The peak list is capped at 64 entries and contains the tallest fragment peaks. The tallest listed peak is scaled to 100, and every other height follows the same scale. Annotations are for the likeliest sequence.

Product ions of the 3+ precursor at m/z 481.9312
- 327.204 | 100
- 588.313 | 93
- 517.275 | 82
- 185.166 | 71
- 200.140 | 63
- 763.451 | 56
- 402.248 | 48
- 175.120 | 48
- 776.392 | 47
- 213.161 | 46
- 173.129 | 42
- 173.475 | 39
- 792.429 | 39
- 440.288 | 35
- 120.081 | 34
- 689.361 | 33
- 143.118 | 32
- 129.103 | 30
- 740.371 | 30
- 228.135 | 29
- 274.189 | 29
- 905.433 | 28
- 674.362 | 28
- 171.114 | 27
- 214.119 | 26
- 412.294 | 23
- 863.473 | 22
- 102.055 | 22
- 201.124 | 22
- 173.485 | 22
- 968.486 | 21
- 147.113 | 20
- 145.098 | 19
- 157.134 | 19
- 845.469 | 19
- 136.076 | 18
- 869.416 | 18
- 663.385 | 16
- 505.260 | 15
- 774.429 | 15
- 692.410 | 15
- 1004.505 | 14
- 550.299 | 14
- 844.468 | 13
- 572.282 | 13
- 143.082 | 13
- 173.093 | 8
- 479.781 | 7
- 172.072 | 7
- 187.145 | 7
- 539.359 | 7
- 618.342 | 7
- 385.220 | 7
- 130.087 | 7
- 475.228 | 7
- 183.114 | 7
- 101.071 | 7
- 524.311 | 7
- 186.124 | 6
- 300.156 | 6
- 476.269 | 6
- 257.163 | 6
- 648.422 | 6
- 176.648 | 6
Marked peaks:
| m/z | ion |
|---|---|
| 175.120 | y1 +R |
| 274.189 | y2 +V |
| 402.248 | y3 +Q |
| 517.275 | y4 +D |
| 588.313 | y5 +A |
| 689.361 | y6 +T |
| 776.392 | y7 +S |
| 905.433 | y8 +E |
| 1004.505 | y9 +V |
| 213.161 | b2 +IV |
| 327.204 | b3 +N |
| 440.288 | b4 +I |
| 539.359 | b5 +V |
| 257.163 | y2-17 |
| 385.220 | y3-17 |
| 550.299 | y10-18^2 |
| 185.166 | a2 |
| 412.294 | a4 |
| 145.098 | int TA-28 |
| 173.093 | int TA |
| 186.124 | int VN-28 |
| 200.140 | int NI-28 |
| 214.119 | int VN |
| 228.135 | int NI |
| 101.071 | immonium Q |
| 102.055 | immonium E |
Potential peptides:
1. IVNIVESTADQVR (0.99)
Matched intensity: 56%
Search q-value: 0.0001
Protein match: Methyl-accepting chemotaxis protein, putative (DVU_2309, Q729P1)
Species: Nitratidesulfovibrio vulgaris
Order not fixed by the main ion series: I1-V2

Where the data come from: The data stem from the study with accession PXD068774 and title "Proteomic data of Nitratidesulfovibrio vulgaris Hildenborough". Sample organism: Nitratidesulfovibrio vulgaris str. Hildenborough. Conditions of this sample: strain: Hildenborough DSM 644; material: whole cell pellet; treatment: no sulfamethoxazole; dose: 0 µM; medium: hydrogen, acetate, sulfate; time: day 31, late stationary phase; extract: tryptic digest of crude extract. Protease for the digest: trypsin. Precursors were fragmented using HCD; instrument: Orbitrap Fusion.